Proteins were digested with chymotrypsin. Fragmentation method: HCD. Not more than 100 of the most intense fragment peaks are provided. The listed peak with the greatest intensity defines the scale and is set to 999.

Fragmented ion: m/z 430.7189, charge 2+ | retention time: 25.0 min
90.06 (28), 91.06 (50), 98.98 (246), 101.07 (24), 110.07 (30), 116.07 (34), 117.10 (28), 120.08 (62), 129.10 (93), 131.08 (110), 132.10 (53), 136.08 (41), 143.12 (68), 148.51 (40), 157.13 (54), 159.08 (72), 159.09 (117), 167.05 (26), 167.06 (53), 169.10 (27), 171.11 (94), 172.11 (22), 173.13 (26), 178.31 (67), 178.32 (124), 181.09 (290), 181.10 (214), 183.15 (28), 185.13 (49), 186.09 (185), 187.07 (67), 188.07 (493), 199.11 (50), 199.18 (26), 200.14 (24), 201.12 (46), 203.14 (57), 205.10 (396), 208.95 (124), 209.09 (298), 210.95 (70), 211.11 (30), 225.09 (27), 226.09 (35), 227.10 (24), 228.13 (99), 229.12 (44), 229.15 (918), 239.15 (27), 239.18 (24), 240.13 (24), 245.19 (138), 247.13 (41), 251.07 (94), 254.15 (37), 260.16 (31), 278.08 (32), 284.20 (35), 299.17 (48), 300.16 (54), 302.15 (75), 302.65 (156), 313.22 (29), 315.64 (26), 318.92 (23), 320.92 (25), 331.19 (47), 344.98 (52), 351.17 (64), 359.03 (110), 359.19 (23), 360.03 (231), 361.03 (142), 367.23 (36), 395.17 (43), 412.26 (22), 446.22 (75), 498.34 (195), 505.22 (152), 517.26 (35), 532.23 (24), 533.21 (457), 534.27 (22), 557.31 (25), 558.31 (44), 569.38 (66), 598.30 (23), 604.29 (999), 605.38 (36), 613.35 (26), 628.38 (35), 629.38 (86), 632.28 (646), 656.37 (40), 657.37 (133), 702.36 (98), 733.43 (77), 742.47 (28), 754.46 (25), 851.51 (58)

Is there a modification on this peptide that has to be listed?
Nope.

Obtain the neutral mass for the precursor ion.
The neutral mass is 859.423 Da, from (m/z − 1.00728) × 2.

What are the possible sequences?
  SADRCVPL (90%)

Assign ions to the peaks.
131.08 is a2, 132.10 is y1, 159.08 is b2, 229.15 is y2, 359.19 is RCV internal, 505.22 is a5, 533.21 is b5, 604.29 is a6, 632.28 is b6, 702.36 is y6

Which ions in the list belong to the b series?
b2, b5 and b6.

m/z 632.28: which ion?
The peak at m/z 632.28 is the ion b6, which here means the first 6 residues (SADRCV), charge 1+.